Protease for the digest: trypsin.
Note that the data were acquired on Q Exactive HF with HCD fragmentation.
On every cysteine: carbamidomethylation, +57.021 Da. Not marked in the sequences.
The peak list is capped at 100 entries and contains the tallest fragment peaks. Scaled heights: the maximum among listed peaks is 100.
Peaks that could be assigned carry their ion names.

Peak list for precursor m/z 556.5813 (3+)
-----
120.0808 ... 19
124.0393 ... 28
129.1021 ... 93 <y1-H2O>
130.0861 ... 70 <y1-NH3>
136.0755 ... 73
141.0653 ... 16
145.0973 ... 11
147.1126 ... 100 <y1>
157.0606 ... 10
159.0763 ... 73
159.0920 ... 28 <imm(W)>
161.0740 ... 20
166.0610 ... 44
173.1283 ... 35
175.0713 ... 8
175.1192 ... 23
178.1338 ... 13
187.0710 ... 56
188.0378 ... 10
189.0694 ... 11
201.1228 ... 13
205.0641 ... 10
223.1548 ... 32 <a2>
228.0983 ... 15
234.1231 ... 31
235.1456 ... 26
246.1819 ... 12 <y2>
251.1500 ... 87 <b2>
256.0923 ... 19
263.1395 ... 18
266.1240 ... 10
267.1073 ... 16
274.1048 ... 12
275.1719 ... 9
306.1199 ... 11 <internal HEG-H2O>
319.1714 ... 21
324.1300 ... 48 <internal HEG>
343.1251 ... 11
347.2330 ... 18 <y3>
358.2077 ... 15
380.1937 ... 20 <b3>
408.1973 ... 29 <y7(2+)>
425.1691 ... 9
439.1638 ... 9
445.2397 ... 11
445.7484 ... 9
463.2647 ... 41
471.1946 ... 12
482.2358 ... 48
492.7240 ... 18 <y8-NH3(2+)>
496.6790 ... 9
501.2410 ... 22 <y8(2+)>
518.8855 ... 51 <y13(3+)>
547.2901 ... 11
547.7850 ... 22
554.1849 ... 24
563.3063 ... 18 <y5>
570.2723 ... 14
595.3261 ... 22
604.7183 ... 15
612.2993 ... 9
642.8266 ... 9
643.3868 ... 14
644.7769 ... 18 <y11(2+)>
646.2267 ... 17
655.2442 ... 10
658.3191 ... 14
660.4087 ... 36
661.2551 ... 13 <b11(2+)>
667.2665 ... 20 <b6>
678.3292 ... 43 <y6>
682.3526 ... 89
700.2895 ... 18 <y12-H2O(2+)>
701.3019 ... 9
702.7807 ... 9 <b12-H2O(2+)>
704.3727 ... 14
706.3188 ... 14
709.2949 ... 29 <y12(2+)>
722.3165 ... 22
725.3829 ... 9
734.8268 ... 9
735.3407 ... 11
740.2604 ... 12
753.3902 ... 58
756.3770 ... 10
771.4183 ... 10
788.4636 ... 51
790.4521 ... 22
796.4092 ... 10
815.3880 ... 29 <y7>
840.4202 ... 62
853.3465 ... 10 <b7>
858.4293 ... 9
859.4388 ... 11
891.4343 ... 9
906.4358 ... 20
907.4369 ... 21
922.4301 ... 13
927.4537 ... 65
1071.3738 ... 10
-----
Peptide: LHEGDDWHDTDTVK (prob. 99%)
Theoretical neutral mass: 1666.7223 Da | Precursor mass error: -0.2 ppm | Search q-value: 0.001 | Observed mass: 1666.722 Da | Residues whose order the peaks leave open: G4-D6, T10-D11